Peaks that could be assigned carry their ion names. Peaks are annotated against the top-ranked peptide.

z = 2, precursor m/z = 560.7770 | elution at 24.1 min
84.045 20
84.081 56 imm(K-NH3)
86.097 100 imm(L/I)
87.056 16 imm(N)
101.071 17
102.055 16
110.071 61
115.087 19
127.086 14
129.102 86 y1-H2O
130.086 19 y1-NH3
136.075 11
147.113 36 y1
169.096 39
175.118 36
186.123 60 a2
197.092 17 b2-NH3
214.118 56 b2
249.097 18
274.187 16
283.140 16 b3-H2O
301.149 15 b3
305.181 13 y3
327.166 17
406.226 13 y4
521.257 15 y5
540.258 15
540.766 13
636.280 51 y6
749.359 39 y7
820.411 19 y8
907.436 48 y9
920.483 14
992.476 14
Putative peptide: VNSALDDTSAK
Assignment confidence: near certain
Chemical formula: C45H77N13O20; Monoisotopic mass: 1119.5408 Da; Mass error: -1.2 ppm; Bonds covered: 8 of 10

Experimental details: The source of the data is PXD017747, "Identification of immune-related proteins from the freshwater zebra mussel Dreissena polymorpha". Sample source (organism): Dreissena polymorpha. The study looks for immune proteins of the zebra mussel Dreissena polymorpha by exposing pooled hemolymph ex vivo for 4 h to the protozoan Cryptosporidium parvum or to RNA poly I:C (a virus mimic), against unexposed controls. Hemocytes and plasma were analysed separately by label-free shotgun proteomics, with five replicates per condition and compartment. Digestion protease: trypsin. Recorded on Q Exactive HF.